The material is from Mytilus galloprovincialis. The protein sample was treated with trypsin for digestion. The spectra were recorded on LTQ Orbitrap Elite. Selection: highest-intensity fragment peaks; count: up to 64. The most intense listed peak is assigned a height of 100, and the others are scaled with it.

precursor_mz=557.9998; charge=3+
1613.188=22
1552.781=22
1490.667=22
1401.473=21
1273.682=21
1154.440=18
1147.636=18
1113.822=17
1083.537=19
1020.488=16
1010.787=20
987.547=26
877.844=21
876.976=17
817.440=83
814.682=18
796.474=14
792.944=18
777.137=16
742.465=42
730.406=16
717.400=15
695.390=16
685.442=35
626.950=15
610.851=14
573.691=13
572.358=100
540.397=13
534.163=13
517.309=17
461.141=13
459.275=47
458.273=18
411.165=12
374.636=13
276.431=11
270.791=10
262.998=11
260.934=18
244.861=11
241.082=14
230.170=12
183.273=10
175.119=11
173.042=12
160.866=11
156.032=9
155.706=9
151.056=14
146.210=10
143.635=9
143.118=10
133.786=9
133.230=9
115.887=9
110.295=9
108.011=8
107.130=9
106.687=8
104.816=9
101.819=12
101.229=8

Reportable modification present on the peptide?
Yes: a TMT 6/10/11-plex tag on the N-terminus.

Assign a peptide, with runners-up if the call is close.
{"[+229.1629]-AASLLGLSAEELLR": "confident, 99%"}

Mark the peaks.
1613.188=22 ?
1552.781=22 ?
1490.667=22 ?
1401.473=21 ?
1273.682=21 ?
1154.440=18 ?
1147.636=18 ?
1113.822=17 ?
1083.537=19 ?
1020.488=16 ?
1010.787=20 ?
987.547=26 y9
877.844=21 ?
876.976=17 ?
817.440=83 y7
814.682=18 ?
796.474=14 ?
792.944=18 ?
777.137=16 ?
742.465=42 b6
730.406=16 y6
717.400=15 ?
695.390=16 ?
685.442=35 b5
626.950=15 ?
610.851=14 ?
573.691=13 ?
572.358=100 b4
540.397=13 ?
534.163=13 ?
517.309=17 ?
461.141=13 ?
459.275=47 b3
458.273=18 ?
411.165=12 ?
374.636=13 ?
276.431=11 ?
270.791=10 ?
262.998=11 ?
260.934=18 ?
244.861=11 ?
241.082=14 ?
230.170=12 tag ion
183.273=10 ?
175.119=11 y1
173.042=12 ?
160.866=11 ?
156.032=9 ?
155.706=9 ?
151.056=14 ?
146.210=10 ?
143.635=9 ?
143.118=10 ?
133.786=9 ?
133.230=9 ?
115.887=9 ?
110.295=9 ?
108.011=8 ?
107.130=9 ?
106.687=8 ?
104.816=9 ?
101.819=12 ?
101.229=8 ?